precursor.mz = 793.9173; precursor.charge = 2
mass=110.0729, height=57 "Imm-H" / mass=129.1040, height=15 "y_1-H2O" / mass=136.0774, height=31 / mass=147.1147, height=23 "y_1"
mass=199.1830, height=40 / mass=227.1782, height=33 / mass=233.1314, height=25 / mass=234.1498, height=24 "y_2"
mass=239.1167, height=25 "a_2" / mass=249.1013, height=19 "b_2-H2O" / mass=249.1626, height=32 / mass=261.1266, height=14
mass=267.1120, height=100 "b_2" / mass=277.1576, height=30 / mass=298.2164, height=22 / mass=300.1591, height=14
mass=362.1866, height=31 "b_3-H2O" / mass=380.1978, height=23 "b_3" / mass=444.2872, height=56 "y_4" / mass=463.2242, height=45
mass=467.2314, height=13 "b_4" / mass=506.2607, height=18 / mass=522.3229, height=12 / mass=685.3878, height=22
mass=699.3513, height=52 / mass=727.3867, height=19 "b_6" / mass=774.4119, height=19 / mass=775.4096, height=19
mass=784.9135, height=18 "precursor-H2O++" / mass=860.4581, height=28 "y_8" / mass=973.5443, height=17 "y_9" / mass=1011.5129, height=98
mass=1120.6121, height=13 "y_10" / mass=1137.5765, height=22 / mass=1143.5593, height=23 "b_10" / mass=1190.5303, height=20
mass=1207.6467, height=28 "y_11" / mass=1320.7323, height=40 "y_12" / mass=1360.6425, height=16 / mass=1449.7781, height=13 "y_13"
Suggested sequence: HELSFLSSNQPLSK (probable, 90%)
Modifications: none | Monoisotopic mass: 1585.8100 Da | Cleavages seen: 9 of 13 | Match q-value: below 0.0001 | Measured neutral mass: 1585.820 Da | Order not fixed by the main ion series: S7-Q10, P11-L12

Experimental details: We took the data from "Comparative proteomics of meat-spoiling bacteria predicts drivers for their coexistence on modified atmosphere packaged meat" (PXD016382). Protease: trypsin. The peptide ions were fragmented by HCD; the mass spectrometer was Q Exactive HF-X.